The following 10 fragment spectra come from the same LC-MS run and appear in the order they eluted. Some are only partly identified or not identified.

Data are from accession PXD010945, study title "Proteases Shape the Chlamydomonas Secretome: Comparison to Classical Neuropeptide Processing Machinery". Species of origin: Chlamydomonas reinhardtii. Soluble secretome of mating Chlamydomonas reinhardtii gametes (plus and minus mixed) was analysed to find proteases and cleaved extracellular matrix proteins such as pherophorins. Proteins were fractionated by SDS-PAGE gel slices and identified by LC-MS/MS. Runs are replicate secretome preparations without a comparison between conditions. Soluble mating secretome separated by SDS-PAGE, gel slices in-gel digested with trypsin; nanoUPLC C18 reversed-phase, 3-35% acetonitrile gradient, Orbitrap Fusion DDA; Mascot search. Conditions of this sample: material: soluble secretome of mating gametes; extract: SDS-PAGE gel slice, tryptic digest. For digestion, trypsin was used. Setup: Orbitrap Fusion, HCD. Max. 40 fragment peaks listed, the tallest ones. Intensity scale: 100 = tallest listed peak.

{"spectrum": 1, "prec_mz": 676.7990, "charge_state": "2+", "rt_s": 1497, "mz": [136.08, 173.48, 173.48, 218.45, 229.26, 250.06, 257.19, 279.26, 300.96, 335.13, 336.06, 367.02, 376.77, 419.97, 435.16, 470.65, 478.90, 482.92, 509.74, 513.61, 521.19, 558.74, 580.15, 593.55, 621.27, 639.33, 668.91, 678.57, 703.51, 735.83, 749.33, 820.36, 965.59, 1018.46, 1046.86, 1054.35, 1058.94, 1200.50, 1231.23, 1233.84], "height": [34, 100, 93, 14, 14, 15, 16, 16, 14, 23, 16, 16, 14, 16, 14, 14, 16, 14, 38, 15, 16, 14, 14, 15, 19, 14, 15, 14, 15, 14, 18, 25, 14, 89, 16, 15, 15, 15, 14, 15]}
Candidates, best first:
* YGNPTAQAC[+57.0215]ENK (0.90)
Matched peaks:
ion	m/z
Imm-Y	136.08
b3	335.13
y9 2+	509.74
y5	621.27
y6	749.33
y7	820.36
y9	1018.46

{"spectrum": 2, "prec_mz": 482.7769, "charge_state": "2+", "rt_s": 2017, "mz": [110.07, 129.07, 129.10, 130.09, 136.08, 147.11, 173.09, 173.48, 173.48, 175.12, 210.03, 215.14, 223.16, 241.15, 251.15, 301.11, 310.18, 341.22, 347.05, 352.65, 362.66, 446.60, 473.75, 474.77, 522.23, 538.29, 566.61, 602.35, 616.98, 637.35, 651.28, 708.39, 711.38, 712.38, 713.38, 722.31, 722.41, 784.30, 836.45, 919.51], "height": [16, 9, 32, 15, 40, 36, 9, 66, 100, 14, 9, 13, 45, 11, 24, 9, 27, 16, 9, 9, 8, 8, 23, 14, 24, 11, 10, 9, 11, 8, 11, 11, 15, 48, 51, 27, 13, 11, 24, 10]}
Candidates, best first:
* KNGELLYK (0.98)
Matched peaks:
ion	m/z
y1-H2O	129.10
y1-NH3	130.09
Imm-Y	136.08
y1	147.11
y2	310.18
y6	722.41
y7	836.45

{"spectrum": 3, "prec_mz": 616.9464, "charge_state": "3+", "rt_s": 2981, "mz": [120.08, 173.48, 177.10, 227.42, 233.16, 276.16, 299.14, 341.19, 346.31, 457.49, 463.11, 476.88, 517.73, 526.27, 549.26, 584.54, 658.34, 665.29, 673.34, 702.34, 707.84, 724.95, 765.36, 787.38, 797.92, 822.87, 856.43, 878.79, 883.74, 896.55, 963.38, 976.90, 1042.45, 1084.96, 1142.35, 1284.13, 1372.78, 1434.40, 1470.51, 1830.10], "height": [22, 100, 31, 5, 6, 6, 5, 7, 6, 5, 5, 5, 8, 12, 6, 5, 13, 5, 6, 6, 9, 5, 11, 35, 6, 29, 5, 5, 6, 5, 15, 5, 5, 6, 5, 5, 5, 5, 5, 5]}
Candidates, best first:
* GFDDERNEVGGFGGAHGK (0.90)
Matched peaks:
ion	m/z
Imm-F	120.08
a2	177.10
y3	341.19
y6	526.27
y7	673.34
y14 2+	707.84
y15 2+	765.36
y9	787.38
y16 2+	822.87
b8	963.38

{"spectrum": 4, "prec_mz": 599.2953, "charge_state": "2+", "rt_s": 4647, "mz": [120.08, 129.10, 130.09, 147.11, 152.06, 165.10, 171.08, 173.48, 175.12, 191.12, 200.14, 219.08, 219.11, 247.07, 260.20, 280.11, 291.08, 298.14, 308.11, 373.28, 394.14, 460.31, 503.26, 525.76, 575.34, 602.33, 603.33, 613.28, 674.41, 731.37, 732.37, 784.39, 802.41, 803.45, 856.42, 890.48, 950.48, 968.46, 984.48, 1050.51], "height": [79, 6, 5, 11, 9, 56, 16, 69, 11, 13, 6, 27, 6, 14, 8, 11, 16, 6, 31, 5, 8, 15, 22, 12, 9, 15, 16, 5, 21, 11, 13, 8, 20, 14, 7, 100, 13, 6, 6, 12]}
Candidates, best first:
* FC[+57.0215]SEVDSLIK (0.99)
Matched peaks:
ion	m/z
Imm-F	120.08
y1-H2O	129.10
y1-NH3	130.09
y1	147.11
y2	260.20
a2	280.11
b2	308.11
y3	373.28
y4	460.31
y9 2+	525.76
y5	575.34
y6	674.41
y7	803.45
y8	890.48
y9	1050.51
Likely interfering peptide: DMFAEVGGVDR, 2+, precursor 598.27. Ions: y1 175.12, b2 247.07, b3 394.14, y5 503.26, y6 602.33, y7 731.37, y8 802.41

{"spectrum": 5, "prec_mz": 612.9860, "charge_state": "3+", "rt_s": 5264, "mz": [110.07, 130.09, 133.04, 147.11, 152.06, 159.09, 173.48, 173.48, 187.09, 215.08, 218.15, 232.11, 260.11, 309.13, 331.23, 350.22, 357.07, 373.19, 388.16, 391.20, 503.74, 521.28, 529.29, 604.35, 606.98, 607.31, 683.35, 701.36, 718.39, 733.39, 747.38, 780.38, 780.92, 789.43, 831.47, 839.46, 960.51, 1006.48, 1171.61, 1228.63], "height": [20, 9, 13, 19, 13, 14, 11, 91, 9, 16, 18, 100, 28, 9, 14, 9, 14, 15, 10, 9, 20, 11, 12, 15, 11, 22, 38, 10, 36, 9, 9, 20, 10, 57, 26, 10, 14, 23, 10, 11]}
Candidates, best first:
* C[+57.0215]VLVHGGGPEINSWLAK (0.99)
Matched peaks:
ion	m/z
Imm-H	110.07
y1-NH3	130.09
a1	133.04
y1	147.11
Imm-W	159.09
y2	218.15
a2	232.11
b2	260.11
int(HGGG)	309.13
y3	331.23
int(LVH)	350.22
b3	373.19
int(NSW)	388.16
b10 2+	503.74
y9 2+	529.29
y5	604.35
p-H2O 3+	606.98
p-NH3 3+	607.31
y13 2+	683.35
y6-NH3	701.36
y6	718.39
b8	780.38
y15 2+	789.43
y7	831.47
y8	960.51
b10	1006.48
y11	1171.61
y12	1228.63

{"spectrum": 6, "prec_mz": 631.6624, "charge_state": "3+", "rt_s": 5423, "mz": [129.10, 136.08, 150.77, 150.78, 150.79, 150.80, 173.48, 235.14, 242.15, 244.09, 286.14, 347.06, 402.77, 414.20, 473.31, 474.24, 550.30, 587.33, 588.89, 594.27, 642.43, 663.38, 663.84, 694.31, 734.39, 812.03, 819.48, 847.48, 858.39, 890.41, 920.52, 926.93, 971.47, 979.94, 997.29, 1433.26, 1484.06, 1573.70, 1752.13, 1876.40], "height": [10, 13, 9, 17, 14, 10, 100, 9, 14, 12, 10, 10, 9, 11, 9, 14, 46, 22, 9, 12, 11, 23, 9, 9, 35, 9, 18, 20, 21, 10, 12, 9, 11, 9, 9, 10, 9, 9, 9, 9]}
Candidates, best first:
* ADGAAATATTAATGVLGAGFAK (0.60)
Matched peaks:
ion	m/z
y1-H2O	129.10
b3	244.09
y6	550.30
y7	663.38
y9	819.48
y10	920.52

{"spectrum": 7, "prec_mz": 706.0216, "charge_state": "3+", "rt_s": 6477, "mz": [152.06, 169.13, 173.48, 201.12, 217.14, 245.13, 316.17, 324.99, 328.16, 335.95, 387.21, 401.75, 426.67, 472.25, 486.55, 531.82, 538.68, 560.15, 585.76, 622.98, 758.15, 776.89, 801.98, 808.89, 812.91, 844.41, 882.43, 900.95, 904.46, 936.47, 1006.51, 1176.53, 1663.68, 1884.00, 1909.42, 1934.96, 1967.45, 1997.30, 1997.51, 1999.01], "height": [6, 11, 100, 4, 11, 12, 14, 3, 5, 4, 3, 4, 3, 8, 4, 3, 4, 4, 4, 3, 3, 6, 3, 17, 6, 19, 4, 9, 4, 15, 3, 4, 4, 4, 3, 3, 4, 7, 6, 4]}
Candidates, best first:
* LMALAGAQALFM[+15.9949]HC[+57.0215]LPAER (0.90)
Matched peaks:
ion	m/z
a2	217.14
b2	245.13
b3	316.17
int(AGAQ)	328.16
int(MALA)	387.21
y4	472.25
y14-CH4SO 2+	776.89
y14 2+	808.89
y15 2+	844.41
y7	882.43
y16 2+	900.95
y17-CH4SO 2+	904.46
y17 2+	936.47
y9	1176.53

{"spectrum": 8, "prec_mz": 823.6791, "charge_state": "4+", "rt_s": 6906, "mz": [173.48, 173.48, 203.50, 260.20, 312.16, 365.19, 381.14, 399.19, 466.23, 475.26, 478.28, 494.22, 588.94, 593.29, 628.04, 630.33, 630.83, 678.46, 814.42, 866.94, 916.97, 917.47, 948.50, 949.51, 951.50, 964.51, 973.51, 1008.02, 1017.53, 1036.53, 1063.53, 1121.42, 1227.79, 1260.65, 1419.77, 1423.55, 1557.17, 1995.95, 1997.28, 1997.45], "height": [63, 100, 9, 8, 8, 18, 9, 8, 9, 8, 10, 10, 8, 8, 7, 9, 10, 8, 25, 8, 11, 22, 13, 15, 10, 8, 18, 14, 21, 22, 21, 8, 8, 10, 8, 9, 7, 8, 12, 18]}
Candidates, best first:
* INHLIDAGTWRPLDETLSPVDPLEFSDLK (0.90)
Matched peaks:
ion	m/z
y2	260.20
int(PVD)	312.16
b3	365.19
int(SPVD)	399.19
b4	478.28
y11 2+	630.33
b11-NH3 2+	630.83
b22 3+	814.42
b16 2+	916.97
b16 2+ M+1	917.47
y8	948.50
y8 M+1	949.51
b17-H2O 2+	964.51
b17 2+	973.51
y18 2+	1008.02
y9	1063.53
b11-NH3	1260.65

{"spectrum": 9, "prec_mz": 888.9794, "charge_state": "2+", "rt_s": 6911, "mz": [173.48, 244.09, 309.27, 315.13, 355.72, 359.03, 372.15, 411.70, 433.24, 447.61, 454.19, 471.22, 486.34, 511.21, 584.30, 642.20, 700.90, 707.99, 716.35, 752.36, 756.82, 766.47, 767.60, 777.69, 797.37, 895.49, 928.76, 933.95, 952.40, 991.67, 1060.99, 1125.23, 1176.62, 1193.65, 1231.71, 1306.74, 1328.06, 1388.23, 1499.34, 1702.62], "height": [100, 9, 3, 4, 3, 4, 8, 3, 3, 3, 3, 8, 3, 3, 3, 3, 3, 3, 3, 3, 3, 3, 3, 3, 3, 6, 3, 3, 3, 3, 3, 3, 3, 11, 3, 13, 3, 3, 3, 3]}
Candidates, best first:
* NEAGVLGQITTFLGTQK (0.90)
Matched peaks:
ion	m/z
b2	244.09
b3	315.13
b4	372.15
y4	433.24
b5-NH3	454.19
b5	471.22
b6	584.30
b8-NH3	752.36
y8	895.49
y11-NH3	1176.62
y11	1193.65
y12	1306.74

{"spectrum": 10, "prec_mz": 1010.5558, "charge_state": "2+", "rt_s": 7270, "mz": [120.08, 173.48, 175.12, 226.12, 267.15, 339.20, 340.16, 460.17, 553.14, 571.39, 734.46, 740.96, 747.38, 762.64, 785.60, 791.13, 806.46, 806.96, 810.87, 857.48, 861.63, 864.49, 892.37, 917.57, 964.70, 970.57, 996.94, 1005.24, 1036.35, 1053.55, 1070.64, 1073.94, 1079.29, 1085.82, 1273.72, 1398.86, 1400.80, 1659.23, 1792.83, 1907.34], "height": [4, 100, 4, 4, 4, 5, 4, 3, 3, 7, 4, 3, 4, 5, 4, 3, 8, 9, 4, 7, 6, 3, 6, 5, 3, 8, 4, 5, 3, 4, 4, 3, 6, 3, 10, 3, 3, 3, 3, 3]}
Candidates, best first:
* FFNPQLGFVLGNDGILLR (0.90)
Matched peaks:
ion	m/z
Imm-F	120.08
y1	175.12
a2	267.15
int(PQL)	339.20
int(NPQ)	340.16
y5	571.39
b6	747.38
y15 2+	806.46
y15 2+ M+1	806.96
y8	857.48
y9	970.57
y12	1273.72